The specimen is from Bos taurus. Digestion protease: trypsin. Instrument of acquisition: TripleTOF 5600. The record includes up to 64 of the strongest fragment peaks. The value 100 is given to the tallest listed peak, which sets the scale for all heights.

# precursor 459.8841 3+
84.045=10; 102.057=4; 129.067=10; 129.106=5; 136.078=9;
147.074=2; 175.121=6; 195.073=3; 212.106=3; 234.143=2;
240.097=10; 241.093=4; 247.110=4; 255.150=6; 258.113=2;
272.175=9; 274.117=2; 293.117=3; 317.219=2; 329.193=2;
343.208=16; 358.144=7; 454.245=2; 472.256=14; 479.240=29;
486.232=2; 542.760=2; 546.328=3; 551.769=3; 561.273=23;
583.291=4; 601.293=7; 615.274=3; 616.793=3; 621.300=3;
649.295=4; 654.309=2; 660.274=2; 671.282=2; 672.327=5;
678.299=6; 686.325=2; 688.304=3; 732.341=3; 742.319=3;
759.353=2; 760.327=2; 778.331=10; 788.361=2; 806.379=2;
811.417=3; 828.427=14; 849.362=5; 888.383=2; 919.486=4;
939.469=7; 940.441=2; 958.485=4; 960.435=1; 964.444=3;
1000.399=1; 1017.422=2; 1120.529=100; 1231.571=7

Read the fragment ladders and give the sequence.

Precursor m/z 459.8841, charge 3+, neutral mass 1376.630 Da.

Reading from the C-terminal end, the y series starts at water plus a proton (19.018):
y1 175.121: +156.103 = R
y2 272.175: +97.054 = P
y3 343.208: +71.033 = A
y4 472.256: +129.048 = E
y5 601.293: +129.037 = E
y6 672.327: +71.034 = A
y7 828.427: +156.100 = R
y9 1120.529: +292.102 = a gap that fits E + Y (order open)
Subtract the last y ion from the whole peptide (MH+): 257.11 = a gap that fits A + W, or E + Q (order open)

Together the steps give [257.11 Da][292.102 Da]RAEEAPR, with each open stretch written as its mass.

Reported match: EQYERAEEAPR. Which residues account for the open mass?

EQ weighs 257.101, for the gap of 257.11.
YE weighs 292.106, for the gap of 292.102.
The whole peptide comes to 1376.632 Da, against 1376.630 measured.

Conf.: 99%
Annotation: 84.05 (imm E-18), 136.08 (imm Y), 175.12 (y1), 240.10 (b2-18), 255.15 (y2-17), 258.11 (b2), 272.18 (y2), 343.21 (y3), 454.25 (y4-18), 472.26 (y4), 479.24 (y8^2), 486.23 (internal ERAE), 551.77 (y9-18^2), 583.29 (y5-18), 601.29 (y5), 654.31 (y6-18), 672.33 (y6), 688.30 (b5-18), 759.35 (b6-18), 760.33 (b6-17), 811.42 (y7-17), 828.43 (y7), 888.38 (b7-18), 939.47 (y8-18), 940.44 (y8-17), 1017.42 (b8-18), 1120.53 (y9), 1231.57 (y10-17)